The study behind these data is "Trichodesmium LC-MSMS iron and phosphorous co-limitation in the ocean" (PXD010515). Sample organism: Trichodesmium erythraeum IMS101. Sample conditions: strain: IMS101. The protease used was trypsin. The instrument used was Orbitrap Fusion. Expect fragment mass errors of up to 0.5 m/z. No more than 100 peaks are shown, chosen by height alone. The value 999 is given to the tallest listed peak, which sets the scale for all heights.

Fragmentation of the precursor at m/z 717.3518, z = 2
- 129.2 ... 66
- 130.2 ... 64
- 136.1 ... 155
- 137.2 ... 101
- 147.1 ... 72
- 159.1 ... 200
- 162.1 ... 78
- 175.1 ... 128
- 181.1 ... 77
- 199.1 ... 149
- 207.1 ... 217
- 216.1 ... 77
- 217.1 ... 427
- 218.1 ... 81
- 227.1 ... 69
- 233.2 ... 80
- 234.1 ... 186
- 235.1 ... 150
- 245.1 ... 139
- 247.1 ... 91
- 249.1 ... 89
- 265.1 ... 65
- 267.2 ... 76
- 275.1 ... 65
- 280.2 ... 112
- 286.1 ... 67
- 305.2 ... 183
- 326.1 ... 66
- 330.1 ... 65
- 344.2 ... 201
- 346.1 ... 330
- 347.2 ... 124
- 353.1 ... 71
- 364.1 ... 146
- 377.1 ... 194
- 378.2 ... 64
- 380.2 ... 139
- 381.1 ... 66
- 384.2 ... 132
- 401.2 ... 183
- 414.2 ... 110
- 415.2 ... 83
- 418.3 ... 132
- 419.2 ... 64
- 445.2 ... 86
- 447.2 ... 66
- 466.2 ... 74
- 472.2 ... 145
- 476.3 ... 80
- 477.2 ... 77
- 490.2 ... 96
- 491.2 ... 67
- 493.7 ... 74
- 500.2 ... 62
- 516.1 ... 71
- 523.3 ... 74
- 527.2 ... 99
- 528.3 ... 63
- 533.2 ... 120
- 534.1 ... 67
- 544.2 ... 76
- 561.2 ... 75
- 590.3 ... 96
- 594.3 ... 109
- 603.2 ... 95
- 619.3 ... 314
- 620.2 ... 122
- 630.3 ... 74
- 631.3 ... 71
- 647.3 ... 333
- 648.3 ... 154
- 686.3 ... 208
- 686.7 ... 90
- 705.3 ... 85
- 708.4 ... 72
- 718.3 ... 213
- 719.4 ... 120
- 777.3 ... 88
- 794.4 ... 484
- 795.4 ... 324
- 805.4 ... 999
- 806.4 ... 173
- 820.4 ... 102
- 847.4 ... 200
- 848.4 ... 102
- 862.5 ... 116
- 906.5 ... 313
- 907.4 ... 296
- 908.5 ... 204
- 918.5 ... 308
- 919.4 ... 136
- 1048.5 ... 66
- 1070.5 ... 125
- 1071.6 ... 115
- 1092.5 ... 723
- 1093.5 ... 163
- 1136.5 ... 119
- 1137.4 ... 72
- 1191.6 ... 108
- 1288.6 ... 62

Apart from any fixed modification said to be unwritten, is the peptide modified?
Negative.

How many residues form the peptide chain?
12 residues in total.

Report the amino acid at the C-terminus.
Lysine, written K.

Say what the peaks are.
147.1: y1, 234.1: y2, 305.2: y3, 418.3: y4, 533.2: y5, 647.3: y6, 794.4: y7, 907.4: y8, 1070.5: y9, 235.1: b2, 364.1: b3, 527.2: b4, 129.2: y1-H2O, 216.1: y2-H2O, 401.2: y4-NH3, 630.3: y6-NH3, 777.3: y7-NH3, 217.1: b2-H2O, 346.1: b3-H2O, 207.1: a2, 708.4: precursor-H2O++, 136.1: immonium Y, 648.3: y6 iso1, 908.5: y8 iso1

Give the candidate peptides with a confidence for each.
FSEYLFNDLASK
Probability correct: 0.99
Runners-up: n/a

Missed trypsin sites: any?
Missed cleavages: none.

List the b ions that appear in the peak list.
b2, b3 and b4.

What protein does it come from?
Protein tyrosine phosphatase (Tery_3848, Q10XY4), residues 17 to 28.

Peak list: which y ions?
y1, y2, y3, y4, y5, y6, y7, y8 and y9.